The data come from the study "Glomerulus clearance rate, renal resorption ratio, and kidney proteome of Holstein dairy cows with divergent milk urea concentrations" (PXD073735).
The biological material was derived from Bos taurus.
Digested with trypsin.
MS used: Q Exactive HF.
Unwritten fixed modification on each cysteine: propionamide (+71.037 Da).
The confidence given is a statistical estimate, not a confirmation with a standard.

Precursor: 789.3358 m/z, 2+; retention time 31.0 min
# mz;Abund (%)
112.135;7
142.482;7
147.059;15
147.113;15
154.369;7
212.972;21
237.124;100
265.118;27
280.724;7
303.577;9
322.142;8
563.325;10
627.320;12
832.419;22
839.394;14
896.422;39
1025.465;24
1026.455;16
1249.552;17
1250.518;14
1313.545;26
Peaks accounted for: 237.124 -> a2+; 896.422 -> y8+; 265.118 -> b2+; 1313.545 -> y12+; 1025.465 -> y9+; 832.419 -> y8-CH4SO+; 1249.552 -> y12-CH4SO+; 147.113 -> y1+; 839.394 -> y7+; 627.320 -> y5+; 322.142 -> b3+
Candidates:
#1 TYGGCEGPDAM[Oxidation]YVK (prob. 99%)
Molecular formula: C67H100N16O24S2 | Theoretical neutral mass: 1576.6538 Da | Share of listed intensity explained: 73% | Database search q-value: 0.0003 | Protein's organism: Bos taurus | Measured neutral mass: 1576.657 Da | Order taken from the database: T1-Y2, G4-C5, P8-D9, A10-V13